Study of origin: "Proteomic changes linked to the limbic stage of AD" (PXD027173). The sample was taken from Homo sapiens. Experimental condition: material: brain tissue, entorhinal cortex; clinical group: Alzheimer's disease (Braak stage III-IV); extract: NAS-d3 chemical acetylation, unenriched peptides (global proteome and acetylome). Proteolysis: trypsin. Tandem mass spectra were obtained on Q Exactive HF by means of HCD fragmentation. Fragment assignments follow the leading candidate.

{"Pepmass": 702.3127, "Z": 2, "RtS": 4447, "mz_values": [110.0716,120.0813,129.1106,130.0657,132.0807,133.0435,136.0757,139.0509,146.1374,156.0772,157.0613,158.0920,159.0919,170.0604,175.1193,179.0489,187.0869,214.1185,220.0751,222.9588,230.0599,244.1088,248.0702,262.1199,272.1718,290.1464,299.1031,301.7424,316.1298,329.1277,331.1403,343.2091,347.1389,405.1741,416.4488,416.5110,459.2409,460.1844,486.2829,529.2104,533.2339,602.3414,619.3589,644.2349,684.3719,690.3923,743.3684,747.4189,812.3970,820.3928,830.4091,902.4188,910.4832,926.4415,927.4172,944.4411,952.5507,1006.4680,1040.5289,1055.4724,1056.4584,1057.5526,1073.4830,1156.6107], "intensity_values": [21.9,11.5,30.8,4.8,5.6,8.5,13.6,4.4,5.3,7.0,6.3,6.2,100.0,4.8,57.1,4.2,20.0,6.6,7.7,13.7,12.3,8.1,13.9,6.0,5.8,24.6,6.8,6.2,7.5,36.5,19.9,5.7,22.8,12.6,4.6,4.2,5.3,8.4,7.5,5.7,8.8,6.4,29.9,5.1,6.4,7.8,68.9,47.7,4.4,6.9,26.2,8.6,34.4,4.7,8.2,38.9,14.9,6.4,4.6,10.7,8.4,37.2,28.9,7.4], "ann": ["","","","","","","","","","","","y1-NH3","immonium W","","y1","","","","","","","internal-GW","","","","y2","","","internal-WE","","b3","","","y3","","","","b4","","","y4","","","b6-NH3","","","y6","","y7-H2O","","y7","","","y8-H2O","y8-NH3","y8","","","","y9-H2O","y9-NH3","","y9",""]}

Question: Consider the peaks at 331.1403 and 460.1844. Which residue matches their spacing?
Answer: Between the peaks lies a gap of 129.0441, matching glutamate (E), for which the residue mass is 129.0426.

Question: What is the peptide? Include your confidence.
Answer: SGWENSPLQDDR
Reliability: high
Alternatives: none found

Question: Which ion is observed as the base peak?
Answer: mz=159.0919; ion=immonium W; description=the immonium ion of tryptophan

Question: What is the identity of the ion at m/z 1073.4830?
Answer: It is y9 at m/z 1073.4830: the last 9 residues (ENSPLQDDR), charge 1+.

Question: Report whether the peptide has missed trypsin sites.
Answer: No site was missed.

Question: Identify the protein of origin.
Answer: Catenin delta-2 (CTNND2, Q9UQB3), residues 691 to 702.